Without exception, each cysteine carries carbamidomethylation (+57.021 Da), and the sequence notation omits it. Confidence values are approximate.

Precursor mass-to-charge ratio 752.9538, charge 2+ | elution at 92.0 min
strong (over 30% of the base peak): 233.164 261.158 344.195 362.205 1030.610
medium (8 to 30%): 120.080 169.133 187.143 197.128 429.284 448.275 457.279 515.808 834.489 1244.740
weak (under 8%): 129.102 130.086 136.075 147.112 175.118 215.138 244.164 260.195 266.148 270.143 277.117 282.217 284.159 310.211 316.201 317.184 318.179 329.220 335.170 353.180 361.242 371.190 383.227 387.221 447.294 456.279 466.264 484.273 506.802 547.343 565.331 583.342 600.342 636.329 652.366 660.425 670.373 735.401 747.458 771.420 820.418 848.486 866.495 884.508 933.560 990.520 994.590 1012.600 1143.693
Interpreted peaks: 120.08 imm. F | 129.10 y_1-H2O | 130.09 y_1-NH3 | 147.11 y_1 | 169.13 int. PV-CO | 187.14 int. LT-CO | 197.13 int. PV | 215.14 int. LT | 233.16 a_2 | 260.20 y_2 | 261.16 b_2 | 266.15 int. PVS-H2O | 284.16 int. PVS | 310.21 int. IPV | 344.20 b_3-H2O | 361.24 y_3 | 362.21 b_3 | 371.19 int. PVSS | 387.22 int. VSSI | 448.28 y_4 | 457.28 b_4-H2O | 484.27 int. PVSSI | 506.80 y_10-H2O^2+ | 515.81 y_10^2+ | 547.34 y_5 | 583.34 int. PVSSIV | 660.43 y_6 | 747.46 y_7 | 834.49 y_8 | 933.56 y_9 | 1012.60 y_10-H2O | 1030.61 y_10 | 1143.69 y_11 | 1244.74 y_12
Proposed peptides:
1. FLTIPVSSIVSTLK - very high
Modified residues: none
Elemental formula: C71H121N15O20
Error: +1.2 ppm
Backbone bonds with an ion: 12 of 13
Source protein: Uncharacterized protein YEL043W (YEL043W, P32618)
Protein positions: 22-35
Organism: Saccharomyces cerevisiae

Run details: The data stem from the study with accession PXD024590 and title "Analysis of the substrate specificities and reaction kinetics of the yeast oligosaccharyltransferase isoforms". The sample derives from Saccharomyces cerevisiae. The study compares the two isoforms of the yeast oligosaccharyltransferase complex, containing either Ost3p or Ost6p, purified from engineered strains that express only one isoform. Mass spectrometry of the purified complexes measured glycosylation site occupancy (after EndoH treatment) and site-specific glycan profiles on the complex glycoproteins Stt3p, Wbp1p and Ost1p. Kinetic assays with synthetic peptides and lipid-linked oligosaccharides were done separately by UPLC. Recorded for this sample: strain: BY4742 derivative; material: purified oligosaccharyltransferase complex; genotype: OST3 complex only (ost6 deletion, OST3 overexpression, OST4-1D4 tag); extract: tryptic peptides, EndoH deglycosylated. Enzymatic digestion was performed using trypsin. Instrument and fragmentation method: Q Exactive, HCD.